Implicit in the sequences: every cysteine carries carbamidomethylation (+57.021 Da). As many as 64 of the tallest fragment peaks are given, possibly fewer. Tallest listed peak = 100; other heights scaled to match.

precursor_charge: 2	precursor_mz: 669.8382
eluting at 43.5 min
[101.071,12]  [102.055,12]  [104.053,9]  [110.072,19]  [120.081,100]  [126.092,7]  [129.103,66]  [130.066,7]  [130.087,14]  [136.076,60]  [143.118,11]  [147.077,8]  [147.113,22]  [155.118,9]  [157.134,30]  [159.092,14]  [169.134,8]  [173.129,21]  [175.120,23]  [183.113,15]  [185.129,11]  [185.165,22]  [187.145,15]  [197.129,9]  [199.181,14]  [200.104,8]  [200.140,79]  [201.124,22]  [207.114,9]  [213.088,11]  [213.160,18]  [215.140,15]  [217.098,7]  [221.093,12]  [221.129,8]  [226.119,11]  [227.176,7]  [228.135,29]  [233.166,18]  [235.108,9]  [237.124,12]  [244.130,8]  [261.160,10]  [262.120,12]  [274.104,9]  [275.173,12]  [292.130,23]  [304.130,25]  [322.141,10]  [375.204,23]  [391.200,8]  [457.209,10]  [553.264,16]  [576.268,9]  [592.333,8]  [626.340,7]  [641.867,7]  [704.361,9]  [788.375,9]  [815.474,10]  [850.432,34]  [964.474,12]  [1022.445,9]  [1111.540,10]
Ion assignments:
147.08,y1
275.17,y2
553.26,y4
850.43,y7
964.47,y8
1111.54,y9
228.14,b2
375.20,b3
200.14,a2
576.27,int. PSIYD
704.36,int. PSIYDK
101.07,imm Q
120.08,imm F
136.08,imm Y
Best candidate: NLFNPSIYDKQ, probability 99%
Chemical formula: C61H91N15O19 | Calculated mass: 1337.6616 Da | Precursor mass error: +0.2 ppm | Explained intensity: 38% | Backbone bonds with an ion: 6 of 10 | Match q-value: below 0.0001 | Neutral mass: 1337.662 Da | Order not shown by the fragments: N1-L2, P5-I7, Y8-D9

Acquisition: Sample conditions: organism: mouse cecal microbiota; treatment: 100% U-13C glucose labelling; medium: deoxygenated M9 medium with 0.3 g/L sodium thioglycolate; setting: anaerobic incubation. The sample was digested using trypsin. The instrument in this experiment was Orbitrap Fusion Lumos; ions were fragmented by HCD.